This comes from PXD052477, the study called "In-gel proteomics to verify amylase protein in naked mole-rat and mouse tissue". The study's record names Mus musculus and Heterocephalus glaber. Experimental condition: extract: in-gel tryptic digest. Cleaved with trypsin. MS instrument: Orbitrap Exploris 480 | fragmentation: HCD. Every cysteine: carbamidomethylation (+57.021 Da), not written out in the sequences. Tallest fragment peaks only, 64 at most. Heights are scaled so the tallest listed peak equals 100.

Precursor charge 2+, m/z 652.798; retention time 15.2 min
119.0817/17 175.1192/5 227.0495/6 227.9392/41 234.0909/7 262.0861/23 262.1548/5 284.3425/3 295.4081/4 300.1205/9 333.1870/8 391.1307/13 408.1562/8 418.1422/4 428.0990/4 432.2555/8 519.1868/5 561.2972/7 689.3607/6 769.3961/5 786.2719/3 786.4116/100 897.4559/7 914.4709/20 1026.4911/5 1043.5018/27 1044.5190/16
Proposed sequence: TCEQPQEVASR (prob. 99%)
Formula: C51H85N17O21S
Intensity explained: 70%
Cleavages seen: 9 of 10
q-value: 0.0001
Observed mass: 1303.581 Da
Assignments: y1 at 175.1192; y2 at 262.1548; y3 at 333.1870; y4 at 432.2555; y5 at 561.2972; y6 at 689.3607; y7 at 786.4116; y8 at 914.4709; y9 at 1043.5018; b2 at 262.0861; b3 at 391.1307; b4 at 519.1868; y7-NH3 at 769.3961; y8-NH3 at 897.4559; y9-NH3 at 1026.4911; a2 at 234.0909; int CEQ at 418.1422